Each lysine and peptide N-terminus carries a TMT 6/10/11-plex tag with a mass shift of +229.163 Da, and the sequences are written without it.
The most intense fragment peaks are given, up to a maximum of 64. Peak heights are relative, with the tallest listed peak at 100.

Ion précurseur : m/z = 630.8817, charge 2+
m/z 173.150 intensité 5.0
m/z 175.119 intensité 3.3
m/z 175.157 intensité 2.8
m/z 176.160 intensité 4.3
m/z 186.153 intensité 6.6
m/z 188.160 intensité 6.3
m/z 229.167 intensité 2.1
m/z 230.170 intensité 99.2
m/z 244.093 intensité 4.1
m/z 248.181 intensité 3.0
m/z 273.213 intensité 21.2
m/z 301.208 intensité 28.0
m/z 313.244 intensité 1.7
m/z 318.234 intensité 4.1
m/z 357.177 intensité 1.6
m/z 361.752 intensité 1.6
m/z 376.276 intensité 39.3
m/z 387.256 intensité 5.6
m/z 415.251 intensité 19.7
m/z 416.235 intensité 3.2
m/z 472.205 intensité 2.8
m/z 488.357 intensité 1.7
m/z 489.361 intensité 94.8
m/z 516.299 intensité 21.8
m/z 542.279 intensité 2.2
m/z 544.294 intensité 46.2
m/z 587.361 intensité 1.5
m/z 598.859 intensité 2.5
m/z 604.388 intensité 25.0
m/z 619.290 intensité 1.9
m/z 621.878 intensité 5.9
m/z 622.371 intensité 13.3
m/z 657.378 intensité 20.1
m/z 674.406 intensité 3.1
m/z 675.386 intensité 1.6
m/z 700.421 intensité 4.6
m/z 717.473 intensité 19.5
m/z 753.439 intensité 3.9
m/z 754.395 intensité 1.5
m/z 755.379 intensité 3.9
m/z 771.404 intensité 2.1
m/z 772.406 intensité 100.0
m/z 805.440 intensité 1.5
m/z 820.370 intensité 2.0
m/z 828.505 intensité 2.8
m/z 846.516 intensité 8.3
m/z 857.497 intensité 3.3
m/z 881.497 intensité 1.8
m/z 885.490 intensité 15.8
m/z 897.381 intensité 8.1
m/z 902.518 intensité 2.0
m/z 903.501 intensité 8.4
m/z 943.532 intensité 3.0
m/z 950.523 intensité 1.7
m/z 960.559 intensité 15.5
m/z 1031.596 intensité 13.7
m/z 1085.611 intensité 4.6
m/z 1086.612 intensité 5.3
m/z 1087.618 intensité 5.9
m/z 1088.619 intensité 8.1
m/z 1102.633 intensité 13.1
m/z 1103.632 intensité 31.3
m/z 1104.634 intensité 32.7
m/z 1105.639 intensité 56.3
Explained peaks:
* 376.276 = y1
* 489.361 = y2
* 604.388 = y3
* 717.473 = y4
* 846.516 = y5
* 960.559 = y6
* 301.208 = b1
* 415.251 = b2
* 544.294 = b3
* 657.378 = b4
* 772.406 = b5
* 885.490 = b6
* 587.361 = y3-NH3
* 828.505 = y5-H2O
* 943.532 = y6-NH3
* 754.395 = b5-H2O
* 755.379 = b5-NH3
* 273.213 = a1
* 387.256 = a2
* 516.299 = a3
* 857.497 = a6
* 621.878 = prec-H2O(2+)
* 622.371 = prec-NH3(2+)
* 244.093 = internal-NE
* 357.177 = internal-NEL
* 472.205 = internal-NELD
* 230.170 = intact tag
Sequence: ANELDLK (confidence 99%)
Mods: only the fixed ones | Calculated monoisotopic mass: 1259.7491 Da | Precursor mass error: -0.2 ppm | Explained intensity: 70% | Bond coverage: 6 of 6 | Measured neutral mass: 1259.749 Da | Order taken from the database: none

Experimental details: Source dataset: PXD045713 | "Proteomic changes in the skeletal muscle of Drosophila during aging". Sample from Drosophila melanogaster. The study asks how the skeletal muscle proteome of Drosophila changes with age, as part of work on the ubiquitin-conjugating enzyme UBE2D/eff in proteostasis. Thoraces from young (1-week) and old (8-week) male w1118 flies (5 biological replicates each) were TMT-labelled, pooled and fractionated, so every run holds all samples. Experimental condition: run type: fraction series; strain: w1118; material: thorax (skeletal muscle), male; mixed conditions: age 1 week and 8 weeks; fraction: 11. Protein digestion was performed with trypsin. The fragmentation method was HCD, and the measurements were made on Orbitrap Fusion.